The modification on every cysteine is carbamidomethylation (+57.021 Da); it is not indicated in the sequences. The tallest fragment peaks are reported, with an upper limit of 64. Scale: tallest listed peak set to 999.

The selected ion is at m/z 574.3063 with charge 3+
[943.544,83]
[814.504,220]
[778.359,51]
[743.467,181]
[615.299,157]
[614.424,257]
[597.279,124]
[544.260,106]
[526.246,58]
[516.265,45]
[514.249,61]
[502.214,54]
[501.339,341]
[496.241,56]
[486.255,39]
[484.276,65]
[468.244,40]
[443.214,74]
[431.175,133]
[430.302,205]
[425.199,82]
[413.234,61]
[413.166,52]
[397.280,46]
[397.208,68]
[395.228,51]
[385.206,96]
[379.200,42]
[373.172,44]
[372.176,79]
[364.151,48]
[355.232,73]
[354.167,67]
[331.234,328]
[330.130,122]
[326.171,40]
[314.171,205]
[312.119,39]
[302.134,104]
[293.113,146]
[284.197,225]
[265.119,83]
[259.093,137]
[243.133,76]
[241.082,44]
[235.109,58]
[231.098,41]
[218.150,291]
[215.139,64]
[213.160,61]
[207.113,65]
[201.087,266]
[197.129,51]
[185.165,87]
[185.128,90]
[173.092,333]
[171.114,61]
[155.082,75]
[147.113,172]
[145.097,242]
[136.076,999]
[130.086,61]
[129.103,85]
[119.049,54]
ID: TAEELAYEAELAVLAK
Assignment confidence: near certain, 99%
Modified residues: none
Molecular formula: C77H125N17O27
Calculated monoisotopic mass: 1719.8931 Da
Matched intensity: 88%
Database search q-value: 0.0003
Precursor neutral mass: 1719.897 Da
Stretches of unproven order: T1-A2
Fragment assignments:
129.103,y1-H2O
130.086,y1-NH3
136.076,Y immonium
145.097,a2
147.113,y1
155.082,b2-H2O
171.114,int(AV)
173.092,b2
185.128,int(LA)
185.165,int(VL-CO)
201.087,int(AE)
207.113,int(AY-CO)
213.160,int(VL)
215.139,int(EL-CO)
218.150,y2
231.098,int(EE-CO)
235.109,int(AY)
241.082,int(EE-H2O)
243.133,int(EL)
259.093,int(EE)
265.119,int(YE-CO)
284.197,int(LAV)
293.113,int(YE)
302.134,b3
312.119,int(AEE-H2O)
314.171,int(ELA)
330.130,int(AEE)
331.234,y3
354.167,int(EEL-H2O)
355.232,int(AVLA)
364.151,int(AYE)
372.176,int(EEL)
385.206,int(AELA)
397.280,int(LAVL)
413.166,b4-H2O
430.302,y4
431.175,b4
443.214,int(AEEL)
501.339,y5
516.265,a5
526.246,b5-H2O
544.260,b5
614.424,y6
615.299,b6
743.467,y7
778.359,b7
814.504,y8
943.544,y9

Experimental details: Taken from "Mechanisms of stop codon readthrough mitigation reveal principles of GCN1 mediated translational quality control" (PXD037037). Species listed for the study: Caenorhabditis elegans and Homo sapiens. Digestion: trypsin. Tandem mass spectra were obtained on Q Exactive HF by means of HCD fragmentation.